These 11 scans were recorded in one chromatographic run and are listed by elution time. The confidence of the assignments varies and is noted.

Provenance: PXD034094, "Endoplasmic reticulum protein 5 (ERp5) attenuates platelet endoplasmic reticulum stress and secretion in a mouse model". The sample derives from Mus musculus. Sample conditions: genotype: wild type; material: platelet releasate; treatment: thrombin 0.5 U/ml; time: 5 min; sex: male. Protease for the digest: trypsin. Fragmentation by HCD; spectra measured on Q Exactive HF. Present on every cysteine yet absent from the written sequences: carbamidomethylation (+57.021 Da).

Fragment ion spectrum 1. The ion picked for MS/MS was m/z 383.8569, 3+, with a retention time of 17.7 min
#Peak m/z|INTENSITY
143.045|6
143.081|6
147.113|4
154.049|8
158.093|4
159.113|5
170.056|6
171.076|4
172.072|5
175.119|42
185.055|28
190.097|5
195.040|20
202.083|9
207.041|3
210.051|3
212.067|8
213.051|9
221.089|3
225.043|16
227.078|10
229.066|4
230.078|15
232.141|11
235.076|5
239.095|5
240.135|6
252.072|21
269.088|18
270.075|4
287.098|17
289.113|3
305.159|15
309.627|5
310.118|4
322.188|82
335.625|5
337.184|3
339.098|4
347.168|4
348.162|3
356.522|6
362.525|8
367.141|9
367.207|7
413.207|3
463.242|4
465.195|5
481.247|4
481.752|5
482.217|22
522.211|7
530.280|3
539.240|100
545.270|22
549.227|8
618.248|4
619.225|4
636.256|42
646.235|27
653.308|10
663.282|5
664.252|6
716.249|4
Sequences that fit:
#1 SM(+15.99)LEKPTDGR - leaning
Measured neutral mass: 1148.549 Da
Peak labels:
m/z 175.119: y1
m/z 232.141: y2
m/z 347.168: y3
m/z 545.270: y5
m/z 337.184: y6++
m/z 235.076: b2
m/z 348.162: b3
m/z 158.093: y1-NH3
m/z 171.076: b2-CH4SO
m/z 413.207: b4-CH4SO
m/z 362.525: p-CH4SO+++

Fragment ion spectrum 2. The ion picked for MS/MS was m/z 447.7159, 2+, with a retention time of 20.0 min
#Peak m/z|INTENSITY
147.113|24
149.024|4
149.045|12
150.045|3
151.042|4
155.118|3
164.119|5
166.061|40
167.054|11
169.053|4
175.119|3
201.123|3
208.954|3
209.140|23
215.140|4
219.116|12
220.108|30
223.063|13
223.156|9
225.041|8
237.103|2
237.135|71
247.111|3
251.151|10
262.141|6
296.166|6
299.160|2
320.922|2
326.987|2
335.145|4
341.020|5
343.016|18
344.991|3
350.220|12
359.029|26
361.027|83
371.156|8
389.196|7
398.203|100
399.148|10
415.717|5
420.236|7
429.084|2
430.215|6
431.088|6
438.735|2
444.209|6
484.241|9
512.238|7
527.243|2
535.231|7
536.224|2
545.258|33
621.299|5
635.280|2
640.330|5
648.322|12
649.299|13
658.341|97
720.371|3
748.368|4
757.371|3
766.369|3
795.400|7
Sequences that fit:
#1 M(+15.99)VLSGEDK - fairly confident
Measured neutral mass: 893.417 Da
Peak labels:
m/z 147.113: y1
m/z 262.141: y2
m/z 535.231: y5
m/z 648.322: y6
m/z 247.111: b2
m/z 219.116: a2
m/z 415.717: p-CH4SO++

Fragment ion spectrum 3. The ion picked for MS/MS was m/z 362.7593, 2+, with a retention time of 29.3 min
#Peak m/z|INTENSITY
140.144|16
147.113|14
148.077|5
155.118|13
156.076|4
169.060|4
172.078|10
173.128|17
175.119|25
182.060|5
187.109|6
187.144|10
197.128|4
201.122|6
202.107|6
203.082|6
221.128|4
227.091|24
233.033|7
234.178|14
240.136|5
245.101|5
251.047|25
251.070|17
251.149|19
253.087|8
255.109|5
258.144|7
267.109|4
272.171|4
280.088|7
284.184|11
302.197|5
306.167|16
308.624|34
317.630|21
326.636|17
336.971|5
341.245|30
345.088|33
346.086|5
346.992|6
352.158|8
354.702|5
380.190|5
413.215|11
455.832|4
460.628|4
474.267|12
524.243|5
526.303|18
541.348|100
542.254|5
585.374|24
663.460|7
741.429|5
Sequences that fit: not identified
Measured neutral mass: 723.504 Da

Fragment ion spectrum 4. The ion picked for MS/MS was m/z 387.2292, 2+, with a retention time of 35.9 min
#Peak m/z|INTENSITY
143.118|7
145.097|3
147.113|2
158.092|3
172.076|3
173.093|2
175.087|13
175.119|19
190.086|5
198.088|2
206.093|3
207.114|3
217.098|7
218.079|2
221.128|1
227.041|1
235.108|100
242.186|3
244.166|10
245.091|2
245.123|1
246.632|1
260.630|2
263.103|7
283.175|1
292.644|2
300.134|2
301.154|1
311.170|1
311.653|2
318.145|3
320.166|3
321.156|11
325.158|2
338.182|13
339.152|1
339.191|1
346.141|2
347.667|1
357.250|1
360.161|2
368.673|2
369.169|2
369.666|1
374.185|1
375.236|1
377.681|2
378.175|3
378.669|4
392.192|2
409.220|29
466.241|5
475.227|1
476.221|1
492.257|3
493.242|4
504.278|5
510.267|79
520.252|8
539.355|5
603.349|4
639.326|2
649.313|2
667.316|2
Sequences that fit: no confident match
Measured neutral mass: 772.444 Da

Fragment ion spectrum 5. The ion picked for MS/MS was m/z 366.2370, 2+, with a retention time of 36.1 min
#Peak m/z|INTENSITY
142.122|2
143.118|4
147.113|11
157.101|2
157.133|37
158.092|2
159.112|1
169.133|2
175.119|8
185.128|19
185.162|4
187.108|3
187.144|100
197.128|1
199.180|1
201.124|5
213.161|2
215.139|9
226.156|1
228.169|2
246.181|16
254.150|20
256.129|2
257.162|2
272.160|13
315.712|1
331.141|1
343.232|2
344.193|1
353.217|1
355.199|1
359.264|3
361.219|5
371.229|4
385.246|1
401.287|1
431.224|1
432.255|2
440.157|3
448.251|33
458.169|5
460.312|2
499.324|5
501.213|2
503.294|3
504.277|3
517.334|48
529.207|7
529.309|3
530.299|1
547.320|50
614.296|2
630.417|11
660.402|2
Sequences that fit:
#1 TLGTIVK - fairly confident
Organism: Mus musculus
Measured neutral mass: 730.459 Da
Peak labels:
m/z 147.113: y1
m/z 246.181: y2
m/z 359.264: y3
m/z 460.312: y4
m/z 517.334: y5
m/z 630.417: y6
m/z 315.712: y6++
m/z 215.139: b2
m/z 272.160: b3
m/z 228.169: y2-H2O
m/z 499.324: y5-H2O
m/z 197.128: b2-H2O
m/z 254.150: b3-H2O
m/z 355.199: b4-H2O
m/z 187.144: a2
m/z 185.162: internal IV-CO
m/z 213.161: internal IV
m/z 385.246: internal LGTI
Further peaks fit a co-eluting peptide: ALVSSVR [z=2] - y1 175.119, b2 185.128, y3 361.219, b4 371.229, y4 448.251, y5 547.320, y6 660.402

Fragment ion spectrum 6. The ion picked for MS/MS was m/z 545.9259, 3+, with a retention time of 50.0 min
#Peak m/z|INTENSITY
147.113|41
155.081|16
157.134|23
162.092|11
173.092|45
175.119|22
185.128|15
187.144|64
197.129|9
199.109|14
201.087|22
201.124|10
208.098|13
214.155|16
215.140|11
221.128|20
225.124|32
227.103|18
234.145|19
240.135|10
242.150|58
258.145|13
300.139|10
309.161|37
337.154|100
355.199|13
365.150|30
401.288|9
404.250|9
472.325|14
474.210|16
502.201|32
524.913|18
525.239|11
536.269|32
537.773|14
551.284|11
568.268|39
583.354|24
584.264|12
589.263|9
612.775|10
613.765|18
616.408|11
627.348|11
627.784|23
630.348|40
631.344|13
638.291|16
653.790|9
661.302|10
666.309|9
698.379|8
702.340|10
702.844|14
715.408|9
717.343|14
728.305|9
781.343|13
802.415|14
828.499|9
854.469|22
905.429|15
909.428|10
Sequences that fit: unknown
Measured neutral mass: 1634.756 Da

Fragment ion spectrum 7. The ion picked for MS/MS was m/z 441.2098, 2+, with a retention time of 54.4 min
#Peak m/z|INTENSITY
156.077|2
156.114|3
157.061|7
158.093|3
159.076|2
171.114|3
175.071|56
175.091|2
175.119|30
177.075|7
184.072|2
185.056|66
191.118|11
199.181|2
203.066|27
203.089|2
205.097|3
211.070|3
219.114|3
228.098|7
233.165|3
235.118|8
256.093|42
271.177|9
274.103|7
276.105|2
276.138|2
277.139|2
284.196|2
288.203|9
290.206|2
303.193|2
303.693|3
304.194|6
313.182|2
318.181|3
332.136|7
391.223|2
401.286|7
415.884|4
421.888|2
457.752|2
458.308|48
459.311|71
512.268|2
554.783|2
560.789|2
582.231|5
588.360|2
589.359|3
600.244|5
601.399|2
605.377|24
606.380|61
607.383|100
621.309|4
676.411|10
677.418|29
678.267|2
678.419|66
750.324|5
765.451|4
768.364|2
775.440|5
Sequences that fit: not identified
Measured neutral mass: 880.405 Da
Seems to contain ions of: DSAFGLLR [z=2] - y1 175.119, b2 203.066, b3 274.103, y2 288.203, y3 401.286, y4 458.308, y5 605.377, y6 676.411

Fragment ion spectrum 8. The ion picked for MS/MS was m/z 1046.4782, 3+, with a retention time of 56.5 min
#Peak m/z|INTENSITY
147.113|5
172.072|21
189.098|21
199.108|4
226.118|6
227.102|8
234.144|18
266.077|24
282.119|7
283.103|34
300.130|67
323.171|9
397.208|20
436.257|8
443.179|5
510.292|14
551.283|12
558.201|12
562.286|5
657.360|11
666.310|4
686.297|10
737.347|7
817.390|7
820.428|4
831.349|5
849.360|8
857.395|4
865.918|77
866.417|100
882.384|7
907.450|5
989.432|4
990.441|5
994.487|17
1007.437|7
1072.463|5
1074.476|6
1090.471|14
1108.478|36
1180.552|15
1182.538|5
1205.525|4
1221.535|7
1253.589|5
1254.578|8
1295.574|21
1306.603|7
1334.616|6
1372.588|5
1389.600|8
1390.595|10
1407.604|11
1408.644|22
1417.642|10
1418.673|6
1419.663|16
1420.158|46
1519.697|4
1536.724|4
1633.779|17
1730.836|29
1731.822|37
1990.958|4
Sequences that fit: unidentified
Measured neutral mass: 3136.413 Da

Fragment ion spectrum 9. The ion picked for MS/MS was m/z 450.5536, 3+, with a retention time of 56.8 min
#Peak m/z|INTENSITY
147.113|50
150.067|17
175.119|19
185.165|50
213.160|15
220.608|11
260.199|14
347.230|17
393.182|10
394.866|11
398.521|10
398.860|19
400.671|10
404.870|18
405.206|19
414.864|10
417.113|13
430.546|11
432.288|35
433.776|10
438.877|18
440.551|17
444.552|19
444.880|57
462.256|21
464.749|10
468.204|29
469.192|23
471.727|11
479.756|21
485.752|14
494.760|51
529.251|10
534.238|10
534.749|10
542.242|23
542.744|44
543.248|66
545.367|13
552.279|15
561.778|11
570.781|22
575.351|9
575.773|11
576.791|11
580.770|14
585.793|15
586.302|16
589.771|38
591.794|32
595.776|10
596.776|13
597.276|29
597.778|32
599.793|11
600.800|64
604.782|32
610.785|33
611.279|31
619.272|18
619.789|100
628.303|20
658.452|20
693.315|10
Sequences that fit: unassigned
Measured neutral mass: 1348.639 Da

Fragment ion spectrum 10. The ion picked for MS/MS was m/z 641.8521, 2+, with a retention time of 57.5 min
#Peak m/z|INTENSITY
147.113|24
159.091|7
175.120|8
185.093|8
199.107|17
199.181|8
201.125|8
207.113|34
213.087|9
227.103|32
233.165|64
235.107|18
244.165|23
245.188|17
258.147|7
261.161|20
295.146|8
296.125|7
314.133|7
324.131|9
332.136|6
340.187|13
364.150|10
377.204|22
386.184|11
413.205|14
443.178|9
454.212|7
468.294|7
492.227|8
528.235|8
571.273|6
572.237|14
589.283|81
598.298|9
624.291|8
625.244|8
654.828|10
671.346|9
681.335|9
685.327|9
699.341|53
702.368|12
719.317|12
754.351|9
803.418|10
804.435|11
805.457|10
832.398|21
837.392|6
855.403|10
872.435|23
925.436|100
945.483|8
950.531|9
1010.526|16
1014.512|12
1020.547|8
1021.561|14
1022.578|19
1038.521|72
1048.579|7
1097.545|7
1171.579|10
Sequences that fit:
#1 RGSPEATPELLL - leaning
Measured neutral mass: 1281.690 Da
Peak labels:
m/z 245.188: y2
m/z 598.298: b6
m/z 699.341: b7
m/z 925.436: b9
m/z 1038.521: b10
m/z 681.335: b7-H2O
m/z 454.212: b9-H2O++
m/z 671.346: a7
m/z 1010.526: a10
m/z 296.125: internal SPE-H2O
m/z 314.133: internal SPE
m/z 340.187: internal PEL

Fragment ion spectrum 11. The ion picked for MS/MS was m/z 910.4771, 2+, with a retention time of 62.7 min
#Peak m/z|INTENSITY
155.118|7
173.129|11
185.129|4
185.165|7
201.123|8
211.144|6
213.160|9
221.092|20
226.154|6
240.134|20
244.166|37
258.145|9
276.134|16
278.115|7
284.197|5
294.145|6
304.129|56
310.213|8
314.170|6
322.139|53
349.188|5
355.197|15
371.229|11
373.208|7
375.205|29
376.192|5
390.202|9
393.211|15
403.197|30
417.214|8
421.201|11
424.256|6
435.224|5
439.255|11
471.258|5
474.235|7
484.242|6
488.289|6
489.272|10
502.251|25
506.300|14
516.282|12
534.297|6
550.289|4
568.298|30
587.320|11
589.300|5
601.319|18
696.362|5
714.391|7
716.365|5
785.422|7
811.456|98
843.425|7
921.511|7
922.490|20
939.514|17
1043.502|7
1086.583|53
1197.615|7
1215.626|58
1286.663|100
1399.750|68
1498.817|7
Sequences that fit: unknown
Measured neutral mass: 1818.940 Da